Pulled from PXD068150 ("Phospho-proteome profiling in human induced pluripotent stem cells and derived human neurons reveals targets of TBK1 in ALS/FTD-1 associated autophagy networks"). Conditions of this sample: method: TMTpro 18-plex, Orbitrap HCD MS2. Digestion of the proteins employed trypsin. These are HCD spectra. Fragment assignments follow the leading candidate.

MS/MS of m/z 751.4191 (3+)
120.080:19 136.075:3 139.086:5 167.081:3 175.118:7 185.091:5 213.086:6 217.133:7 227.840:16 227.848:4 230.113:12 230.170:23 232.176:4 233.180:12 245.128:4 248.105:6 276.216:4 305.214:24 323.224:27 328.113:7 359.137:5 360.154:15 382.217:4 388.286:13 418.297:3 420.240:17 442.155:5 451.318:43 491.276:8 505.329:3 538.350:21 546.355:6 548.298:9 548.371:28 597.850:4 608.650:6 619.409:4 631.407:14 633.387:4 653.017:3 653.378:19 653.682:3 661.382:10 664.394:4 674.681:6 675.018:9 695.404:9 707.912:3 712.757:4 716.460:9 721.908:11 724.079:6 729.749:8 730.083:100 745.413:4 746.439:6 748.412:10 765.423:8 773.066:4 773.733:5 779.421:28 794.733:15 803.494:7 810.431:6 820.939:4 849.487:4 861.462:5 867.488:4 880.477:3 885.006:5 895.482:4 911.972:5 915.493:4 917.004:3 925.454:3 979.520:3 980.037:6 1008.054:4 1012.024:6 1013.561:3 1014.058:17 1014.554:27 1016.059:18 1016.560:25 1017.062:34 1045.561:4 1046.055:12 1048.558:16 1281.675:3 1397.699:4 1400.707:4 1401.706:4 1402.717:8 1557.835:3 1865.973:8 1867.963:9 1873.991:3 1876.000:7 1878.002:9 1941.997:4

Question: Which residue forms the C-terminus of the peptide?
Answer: Lysine, K.

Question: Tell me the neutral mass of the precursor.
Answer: Mass (neutral) 2251.235 Da, computed as (m/z − 1.00728) × 3.

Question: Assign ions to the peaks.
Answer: 451.32 y1 +K(tmtpro) | 548.37 y2 +P | 695.40 y3 +M(ox) | 810.43 y4 +D | 925.45 y5 +D | 917.00 y11++ | 420.24 b1 +(tmtpro)-D | 491.28 b2 +A | 548.30 b3 +G | 661.38 b4 +L | 748.41 b5 +S | 895.48 b6 +F | 664.39 b7++ +K(tmtpro) | 721.91 b8++ +D | 1557.84 b9 +D | 779.42 b9++ | 631.41 y3-CH4SO | 746.44 y4-CH4SO | 861.46 y5-CH4SO | 885.01 y11-CH4SO++ | 633.39 a4 | 867.49 a6 | 730.08 precursor-CH4SO+++ | 745.41 precursor-H2O+++ | 120.08 imm(F) | 305.21 cleaved tag

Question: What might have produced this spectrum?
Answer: (tmtpro)-DAGLSFK(tmtpro)DDM(ox)PK(tmtpro)
Conf.: 99%

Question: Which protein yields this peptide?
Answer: Pre-mRNA-splicing factor RBM22 (RBM22, Q9NW64), residues 98 to 109.

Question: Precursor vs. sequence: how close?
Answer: Computed m/z 751.4186, giving +0.6 ppm error.

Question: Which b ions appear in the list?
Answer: b1, b2, b3, b4, b5, b6, b7, b8 and b9.

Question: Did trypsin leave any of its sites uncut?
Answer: 1, after K7.